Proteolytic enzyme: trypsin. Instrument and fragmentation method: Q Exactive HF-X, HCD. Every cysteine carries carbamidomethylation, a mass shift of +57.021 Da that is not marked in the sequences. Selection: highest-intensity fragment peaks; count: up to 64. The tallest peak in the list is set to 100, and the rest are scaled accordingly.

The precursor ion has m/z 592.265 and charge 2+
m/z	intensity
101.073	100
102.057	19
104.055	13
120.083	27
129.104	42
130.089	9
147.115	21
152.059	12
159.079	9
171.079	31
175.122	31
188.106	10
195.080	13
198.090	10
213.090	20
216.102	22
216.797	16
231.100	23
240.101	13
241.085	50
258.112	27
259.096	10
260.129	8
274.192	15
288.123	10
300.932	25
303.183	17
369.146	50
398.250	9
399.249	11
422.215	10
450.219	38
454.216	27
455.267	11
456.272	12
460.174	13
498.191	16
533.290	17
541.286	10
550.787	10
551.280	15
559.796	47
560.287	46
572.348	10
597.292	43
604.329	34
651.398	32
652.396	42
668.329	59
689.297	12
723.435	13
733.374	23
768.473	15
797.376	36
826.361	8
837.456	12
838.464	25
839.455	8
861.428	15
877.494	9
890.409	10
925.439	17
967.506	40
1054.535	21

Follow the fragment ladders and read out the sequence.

Precursor at m/z 592.265 and 2+, hence neutral mass 1182.515 Da.

y ions read from the C-terminal end; the starting point is water plus a proton (19.018):
y1 175.122: +156.104 = R
y2 303.183: +128.061 = Q
y3 450.219: +147.036 = M(+15.99)
y4 597.292: +147.073 = F
y5 668.329: +71.037 = A
y6 797.376: +129.047 = E
y7 925.439: +128.063 = Q
Final y -> MH+: 258.08 = tentatively E + E

Sequence with mass gaps: [258.08 Da]QEAFM(ox)QR.

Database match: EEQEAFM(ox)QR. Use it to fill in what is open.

The gap of 258.08 is EE, calculated 258.085.
Peptide mass: 1182.498 Da (calculated).

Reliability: 99%
Interpreted peaks: 101.07 -> imm(Q), 102.06 -> a1, 104.06 -> imm(M), 120.08 -> imm(F), 175.12 -> y1, 231.10 -> a2, 241.09 -> b2-H2O, 259.10 -> b2, 303.18 -> y2, 369.15 -> b3-H2O, 450.22 -> y3, 454.22 -> y7-H2O 2+, 498.19 -> b4-H2O, 533.29 -> y4-CH4SO, 597.29 -> y4, 604.33 -> y5-CH4SO, 668.33 -> y5, 733.37 -> y6-CH4SO, 797.38 -> y6, 861.43 -> y7-CH4SO, 925.44 -> y7